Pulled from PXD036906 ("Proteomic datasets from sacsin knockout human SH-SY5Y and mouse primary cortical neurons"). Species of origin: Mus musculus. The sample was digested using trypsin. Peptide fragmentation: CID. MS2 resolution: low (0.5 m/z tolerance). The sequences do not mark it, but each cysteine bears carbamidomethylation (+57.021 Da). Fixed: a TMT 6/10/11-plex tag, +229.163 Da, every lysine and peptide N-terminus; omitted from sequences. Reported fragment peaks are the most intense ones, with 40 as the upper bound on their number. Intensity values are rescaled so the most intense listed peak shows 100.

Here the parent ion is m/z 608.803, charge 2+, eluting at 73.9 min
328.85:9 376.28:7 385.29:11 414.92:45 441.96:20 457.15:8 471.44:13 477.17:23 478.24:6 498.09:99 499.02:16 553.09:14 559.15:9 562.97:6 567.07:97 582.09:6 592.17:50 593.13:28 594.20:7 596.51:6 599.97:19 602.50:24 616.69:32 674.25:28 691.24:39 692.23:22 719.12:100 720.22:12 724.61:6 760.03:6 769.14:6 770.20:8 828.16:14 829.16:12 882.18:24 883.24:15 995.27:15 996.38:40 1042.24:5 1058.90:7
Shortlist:
1) NIFDYCR	0.95
Molecular formula: C51[13C]4H82N13[15N]O15S; Calculated monoisotopic mass: 1215.5909 Da; Organism: Mus musculus; Measured neutral mass: 1215.591 Da; Order taken from the database: N1-I2, F3-D4
Interpreted peaks: b2 = 457.15 | y3 = 498.09 | y3 isotope = 499.02 | b4 = 719.12 | b4 isotope = 720.22 | y5 = 760.03 | b5 = 882.18 | b5 isotope = 883.24 | b6 = 1042.24